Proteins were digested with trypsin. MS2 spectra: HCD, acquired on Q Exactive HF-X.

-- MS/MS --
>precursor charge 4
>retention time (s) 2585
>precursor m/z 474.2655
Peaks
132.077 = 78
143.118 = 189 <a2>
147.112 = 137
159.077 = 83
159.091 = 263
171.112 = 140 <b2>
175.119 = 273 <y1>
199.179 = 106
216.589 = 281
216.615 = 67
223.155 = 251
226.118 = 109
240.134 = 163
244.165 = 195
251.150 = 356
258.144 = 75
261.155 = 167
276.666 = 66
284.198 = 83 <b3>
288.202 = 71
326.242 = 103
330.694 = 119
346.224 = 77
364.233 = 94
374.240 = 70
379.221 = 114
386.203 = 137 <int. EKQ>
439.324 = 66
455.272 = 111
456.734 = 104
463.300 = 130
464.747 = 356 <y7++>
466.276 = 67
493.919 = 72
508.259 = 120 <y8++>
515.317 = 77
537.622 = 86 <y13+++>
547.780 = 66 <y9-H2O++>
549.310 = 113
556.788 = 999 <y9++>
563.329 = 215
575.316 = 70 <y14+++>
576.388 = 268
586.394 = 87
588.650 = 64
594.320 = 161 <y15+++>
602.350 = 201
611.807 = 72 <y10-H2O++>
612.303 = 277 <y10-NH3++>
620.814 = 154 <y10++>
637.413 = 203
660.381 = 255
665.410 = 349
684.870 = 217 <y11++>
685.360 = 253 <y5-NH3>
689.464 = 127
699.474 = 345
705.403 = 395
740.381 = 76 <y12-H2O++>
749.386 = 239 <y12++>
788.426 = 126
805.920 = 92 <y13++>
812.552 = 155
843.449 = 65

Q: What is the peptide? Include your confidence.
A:
#1 LGIIEKQPSPEELRER, probability 99%
Looks chimeric with: ARNLPLPPPPPPR (3+, m/z 474.62): b4 455.272, y4 466.276, y5 563.329, y6 660.381, b6 665.410